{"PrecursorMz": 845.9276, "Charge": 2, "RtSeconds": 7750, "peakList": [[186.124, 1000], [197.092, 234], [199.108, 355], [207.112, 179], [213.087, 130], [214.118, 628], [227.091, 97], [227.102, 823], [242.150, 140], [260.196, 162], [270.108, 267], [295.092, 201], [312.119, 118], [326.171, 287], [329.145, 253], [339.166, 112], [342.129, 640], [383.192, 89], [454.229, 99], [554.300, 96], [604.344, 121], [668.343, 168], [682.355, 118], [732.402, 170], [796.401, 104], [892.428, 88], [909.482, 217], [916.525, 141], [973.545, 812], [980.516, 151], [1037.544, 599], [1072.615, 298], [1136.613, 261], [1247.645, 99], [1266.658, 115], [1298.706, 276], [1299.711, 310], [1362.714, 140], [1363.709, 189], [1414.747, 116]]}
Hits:
* NVDPEVGALQNM[Oxidation]FLK (confidence 99%)
Elemental formula: C74H119N19O24S
Calculated monoisotopic mass: 1689.8396 Da
Backbone bonds with an ion: 10 of 14
From protein: Glutamyl-tRNA reductase (hemA, Q93ST4)
Protein positions: 285-299
Protein's organism: Chlorobaculum tepidum
Residues whose order the peaks leave open: N1-V2, P4-E5, M12-F13, L14-K15
Fragment annotation: 186.124 = a2, 227.102 = int(PE), 973.545 = y9-CH4SO, 342.129 = int(DPE), 214.118 = b2, 1037.544 = y9, 199.108 = int(PE-CO), 1299.711 = y12-CH4SO+i, 1072.615 = y10-CH4SO, 326.171 = int(PEV), 1298.706 = y12-CH4SO, 1136.613 = y10, 329.145 = b3, 197.092 = b2-NH3, 909.482 = y7, 1363.709 = y12+i, 732.402 = y6-CH4SO, 668.343 = y5, 260.196 = y2, 980.516 = y8, 916.525 = y8-CH4SO, 242.150 = int(LQ), 1362.714 = y12, 213.087 = int(DP), 604.344 = y5-CH4SO, 312.119 = b3-NH3, 796.401 = y6, 1247.645 = y11-H2O, 454.229 = int(PEVGA), 554.300 = y4, 383.192 = int(PEVG)

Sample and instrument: Organism(s): Chlorobaculum tepidum TLS. Experimental condition: material: whole cell lysate; time: 40 hours post incubation. Cleavage enzyme: trypsin. The spectra were recorded with HCD fragmentation.